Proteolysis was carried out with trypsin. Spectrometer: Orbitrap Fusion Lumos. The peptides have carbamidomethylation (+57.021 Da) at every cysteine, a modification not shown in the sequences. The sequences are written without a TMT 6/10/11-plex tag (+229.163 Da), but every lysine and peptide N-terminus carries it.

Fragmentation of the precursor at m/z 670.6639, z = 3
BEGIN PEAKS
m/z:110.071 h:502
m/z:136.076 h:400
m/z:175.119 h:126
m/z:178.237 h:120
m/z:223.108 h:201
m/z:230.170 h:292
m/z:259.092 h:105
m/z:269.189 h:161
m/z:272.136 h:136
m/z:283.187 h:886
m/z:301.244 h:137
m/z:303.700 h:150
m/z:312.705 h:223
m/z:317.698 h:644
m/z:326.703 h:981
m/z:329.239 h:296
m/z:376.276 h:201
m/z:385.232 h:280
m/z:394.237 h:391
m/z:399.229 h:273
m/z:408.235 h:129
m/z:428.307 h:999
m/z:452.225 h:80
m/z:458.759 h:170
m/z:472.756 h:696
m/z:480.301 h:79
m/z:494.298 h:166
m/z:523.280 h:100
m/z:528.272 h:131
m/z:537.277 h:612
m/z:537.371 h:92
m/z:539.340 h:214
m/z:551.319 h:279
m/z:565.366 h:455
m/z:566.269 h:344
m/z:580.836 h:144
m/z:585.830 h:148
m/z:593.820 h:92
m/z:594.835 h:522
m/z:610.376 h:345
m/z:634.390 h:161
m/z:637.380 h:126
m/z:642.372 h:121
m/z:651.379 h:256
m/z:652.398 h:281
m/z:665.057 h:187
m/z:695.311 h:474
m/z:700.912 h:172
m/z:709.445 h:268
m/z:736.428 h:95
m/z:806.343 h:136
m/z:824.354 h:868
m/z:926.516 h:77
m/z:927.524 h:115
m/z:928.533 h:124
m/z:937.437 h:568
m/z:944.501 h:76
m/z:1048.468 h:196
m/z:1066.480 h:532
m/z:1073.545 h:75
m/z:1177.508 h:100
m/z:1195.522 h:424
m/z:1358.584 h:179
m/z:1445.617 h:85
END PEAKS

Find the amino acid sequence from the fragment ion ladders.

With m/z 670.6639 and charge 3+, the precursor has a neutral mass of 2008.970 Da.

The y series is read from the C-terminus and starts from water plus a proton (19.018):
y1 175.119: +156.101 = R
y3 452.225: +277.106 = a gap consistent with N + Y
y4 566.269: +114.044 = N
y5 695.311: +129.042 = E
y6 824.354: +129.043 = E
y7 937.437: +113.083 = L/I
y8 1066.480: +129.043 = E
y9 1195.522: +129.042 = E
y10 1358.584: +163.062 = Y
y11 1445.617: +87.033 = S
From the end of the y ladder to the whole peptide (MH+): 564.36 = an unread stretch

The b series is read from the N-terminus and starts from a proton (1.007):
b1 329.239: +328.232 = V with the terminal +229.16
b2 428.307: +99.068 = V
b3 565.366: +137.059 = H
b4 652.398: +87.032 = S
b6 944.501: +292.103 = a gap consistent with E + Y
b7 1073.545: +129.044 = E

What the steps support is VVHSYEELEEN<gap 277.106>R; they leave the rest open. L stands for leucine or isoleucine, which have the same mass.

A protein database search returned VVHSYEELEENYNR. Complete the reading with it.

YN accounts for the 277.106 gap (calc. 277.106).
Its calculated mass is 2008.969 Da, and the precursor gives 2008.970.

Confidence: 0.99
Peak identities:
b2: 428.307
b4++: 326.703
b3++: 283.187
y6: 824.354
b6++: 472.756
b4-H2O++: 317.698
b7++: 537.277
y7: 937.437
y8: 1066.480
imm. H: 110.071
y5: 695.311
b3: 565.366
y9: 1195.522
imm. Y: 136.076
y4: 566.269
b1: 329.239
intact tag: 230.170
b4: 652.398
b5-H2O++: 399.229
y8-H2O: 1048.468
y10: 1358.584
b4-H2O: 634.390
a1: 301.244
y6-H2O: 806.343
y2-NH3: 272.136
b7-H2O++: 528.272
b5++: 408.235
y1: 175.119
internal EE: 259.092
y9-H2O: 1177.508
a3: 537.371
b8++: 593.820
y11: 1445.617
y3: 452.225
b6: 944.501
b7: 1073.545